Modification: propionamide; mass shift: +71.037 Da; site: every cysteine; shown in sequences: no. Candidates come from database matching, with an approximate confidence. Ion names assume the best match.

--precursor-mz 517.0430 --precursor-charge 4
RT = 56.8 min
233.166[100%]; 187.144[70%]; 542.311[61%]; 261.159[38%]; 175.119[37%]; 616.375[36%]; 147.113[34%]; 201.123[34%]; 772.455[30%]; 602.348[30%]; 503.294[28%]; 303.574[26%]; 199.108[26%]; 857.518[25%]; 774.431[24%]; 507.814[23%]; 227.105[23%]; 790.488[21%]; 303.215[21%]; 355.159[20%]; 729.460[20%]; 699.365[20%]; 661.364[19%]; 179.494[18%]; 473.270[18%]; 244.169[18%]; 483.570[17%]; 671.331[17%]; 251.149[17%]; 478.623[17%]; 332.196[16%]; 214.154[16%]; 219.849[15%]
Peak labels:
- 175.119: y1
- 233.166: a2
- 261.159: b2
- 303.215: y2
- 355.159: internal-PEQ
- 503.294: y4
- 542.311: y9(2+)
- 616.375: y5
- 729.460: y6
- 857.518: y7
Shortlist:
#1 FLLHQETLPEQLLAEKR (0.99)
PTMs: none
Formula: C94H153N25O27
Share of listed intensity explained: 41%
Backbone bonds with an ion: 8 of 16
Protein: Nuclear pore complex protein Nup133 (NUP133, F1MM55)
Location: 1020-1036
Organism: Bos taurus
Neutral mass: 2064.143 Da
Order not shown by the fragments: F1-L2, L3-L8, P9-E10, A14-E15

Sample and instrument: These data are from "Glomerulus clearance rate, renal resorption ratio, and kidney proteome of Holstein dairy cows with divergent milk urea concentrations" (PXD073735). The sample is from Bos taurus. The sample: strain: German Holstein; material: kidney cortex and medulla; medium: total mixed ration, 15% crude protein. Proteolytic enzyme: trypsin. For these measurements the instrument was Q Exactive HF.